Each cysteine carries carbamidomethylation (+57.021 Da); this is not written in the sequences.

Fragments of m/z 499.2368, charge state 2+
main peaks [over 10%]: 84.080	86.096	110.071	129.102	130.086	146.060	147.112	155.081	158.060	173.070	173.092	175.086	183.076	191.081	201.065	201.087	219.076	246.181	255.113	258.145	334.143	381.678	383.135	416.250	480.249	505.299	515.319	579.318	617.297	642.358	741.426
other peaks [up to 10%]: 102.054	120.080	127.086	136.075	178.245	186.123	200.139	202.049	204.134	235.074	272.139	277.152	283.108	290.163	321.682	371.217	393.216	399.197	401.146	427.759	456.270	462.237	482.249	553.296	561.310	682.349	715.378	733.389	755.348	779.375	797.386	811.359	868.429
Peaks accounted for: 147.112 = y1; 246.181 = y2; 393.216 = y3; 480.249 = y4; 579.318 = y5; 290.163 = y5++; 797.386 = y6; 399.197 = y6++; 868.429 = y7; 201.087 = b2; 129.102 = y1-H2O; 130.086 = y1-NH3; 416.250 = y4-CH4SO; 462.237 = y4-H2O; 515.319 = y5-CH4SO; 561.310 = y5-H2O; 733.389 = y6-CH4SO; 779.375 = y6-H2O; 183.076 = b2-H2O; 401.146 = b3-H2O; 102.054 = a1; 173.092 = a2; 334.143 = internal-VSM[Oxidation]; 84.080 = Imm-K-NH3
Candidates: {"EAW[Dioxidation]VSM[Oxidation]VK": "90%"}
Formula: C43H68N10O15S | Theoretical neutral mass: 996.4586 Da | Precursor mass error: +0.4 ppm | Explained intensity: 50% | Order taken from the database: none

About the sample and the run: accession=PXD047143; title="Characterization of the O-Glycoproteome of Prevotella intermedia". Species: Prevotella intermedia ATCC 25611 = DSM 20706. Recorded for this sample: strain: ATCC 25611. Enzyme: trypsin. The instrument was Orbitrap Fusion Lumos.